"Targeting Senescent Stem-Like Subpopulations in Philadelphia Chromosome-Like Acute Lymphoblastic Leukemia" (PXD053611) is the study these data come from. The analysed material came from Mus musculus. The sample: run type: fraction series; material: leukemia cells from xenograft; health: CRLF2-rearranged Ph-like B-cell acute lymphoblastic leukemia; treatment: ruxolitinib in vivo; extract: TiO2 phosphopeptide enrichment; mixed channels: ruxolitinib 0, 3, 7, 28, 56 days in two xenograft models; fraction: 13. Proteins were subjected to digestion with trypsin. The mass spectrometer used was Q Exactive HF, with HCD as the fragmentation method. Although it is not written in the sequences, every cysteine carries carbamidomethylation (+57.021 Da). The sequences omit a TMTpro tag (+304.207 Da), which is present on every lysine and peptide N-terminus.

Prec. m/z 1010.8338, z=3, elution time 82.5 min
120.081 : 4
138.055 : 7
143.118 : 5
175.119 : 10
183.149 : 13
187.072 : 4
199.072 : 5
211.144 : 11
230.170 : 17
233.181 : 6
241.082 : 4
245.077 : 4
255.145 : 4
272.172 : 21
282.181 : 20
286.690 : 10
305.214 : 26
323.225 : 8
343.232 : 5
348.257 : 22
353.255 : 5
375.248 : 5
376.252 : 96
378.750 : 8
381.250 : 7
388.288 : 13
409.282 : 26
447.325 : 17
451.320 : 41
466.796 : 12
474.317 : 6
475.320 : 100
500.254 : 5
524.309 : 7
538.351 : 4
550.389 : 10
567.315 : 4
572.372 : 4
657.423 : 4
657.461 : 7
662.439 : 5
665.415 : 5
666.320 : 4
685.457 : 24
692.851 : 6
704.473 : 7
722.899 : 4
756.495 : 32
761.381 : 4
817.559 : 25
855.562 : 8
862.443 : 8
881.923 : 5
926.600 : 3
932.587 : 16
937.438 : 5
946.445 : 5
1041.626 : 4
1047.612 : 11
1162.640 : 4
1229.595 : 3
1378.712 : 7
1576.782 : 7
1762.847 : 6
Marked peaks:
175.12	y1
183.15	int. PI-CO
187.07	int. AD
211.14	int. PI
245.08	int. DE
255.15	y2-NH3
272.17	y2
282.18	int. PIA
305.21	tag ion
348.26	a1
376.25	b1
381.25	int. VPIA
409.28	y4^2+
447.33	a2
466.80	y5^2+
475.32	b2
524.31	y6^2+
567.32	int. PIAVAD
572.37	b3
657.46	a4
685.46	b4
704.47	y3
756.50	b5
817.56	y4
855.56	b6
881.92	y13-H3PO4^2+
926.60	b7
932.59	y5
946.45	y14-H3PO4^2+
1041.63	b8
1047.61	y6
1162.64	y7
1229.60	y20-H3PO4^2+
1378.71	y9
1576.78	y11-H3PO4
1762.85	y13-H3PO4
Putative IDs:
  AVPIAVADEGES(+79.97)ESEDDDLKPR (95%)
  AVPIAVADEGESES(+79.97)EDDDLKPR (5%)
The doubt is over which residue is modified.
Elemental formula: C113[13C]14H207N28[15N]4O50P | Precursor mass error: +2.2 ppm | Matched intensity: 73% | Cleavages seen: 16 of 21 | From protein: Ubiquitin carboxyl-terminal hydrolase 20 (Usp20, Q8C6M1) | Location: 121-142 | Organism: Mus musculus | Neutral mass: 3029.480 Da | Order not shown by the fragments: E9-E13, S14-E15